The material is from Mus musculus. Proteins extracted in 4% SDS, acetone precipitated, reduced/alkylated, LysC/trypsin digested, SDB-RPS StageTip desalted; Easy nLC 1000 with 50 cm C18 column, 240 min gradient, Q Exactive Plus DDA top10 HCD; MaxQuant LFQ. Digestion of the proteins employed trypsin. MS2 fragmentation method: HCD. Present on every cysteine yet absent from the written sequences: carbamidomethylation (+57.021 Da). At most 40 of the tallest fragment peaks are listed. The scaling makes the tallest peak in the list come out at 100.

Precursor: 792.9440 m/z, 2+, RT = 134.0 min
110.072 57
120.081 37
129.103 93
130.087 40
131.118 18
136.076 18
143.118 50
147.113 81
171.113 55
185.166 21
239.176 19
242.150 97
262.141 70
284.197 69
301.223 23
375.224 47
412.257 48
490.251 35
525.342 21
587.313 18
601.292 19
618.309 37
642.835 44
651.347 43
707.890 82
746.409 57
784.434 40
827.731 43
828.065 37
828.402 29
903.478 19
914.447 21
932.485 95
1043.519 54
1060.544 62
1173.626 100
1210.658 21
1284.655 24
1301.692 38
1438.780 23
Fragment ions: 129.10 -> y1-H2O | 130.09 -> y1-NH3 | 143.12 -> a2 | 147.11 -> y1 | 171.11 -> b2 | 242.15 -> int LQ | 262.14 -> y2 | 284.20 -> b3 | 375.22 -> y3 | 412.26 -> b4 | 490.25 -> y4 | 525.34 -> b5 | 587.31 -> y9^2 | 618.31 -> y5 | 642.84 -> y10-NH3^2 | 651.35 -> y10^2 | 707.89 -> y11^2 | 746.41 -> y6 | 784.43 -> p-NH3^2 | 932.49 -> y7 | 1043.52 -> y8-NH3 | 1060.54 -> y8 | 1173.63 -> y9 | 1210.66 -> b10 | 1284.66 -> y10-NH3 | 1301.69 -> y10 | 1438.78 -> b12
Plausible peptides:
- GLLQLQWKQDLDK	99%
Modified residues: none; Elemental formula: C72H117N19O21; Theoretical neutral mass: 1583.8671 Da; Cleavages seen: 11 of 12; Measured neutral mass: 1583.873 Da; Residues whose order the peaks leave open: G1-L2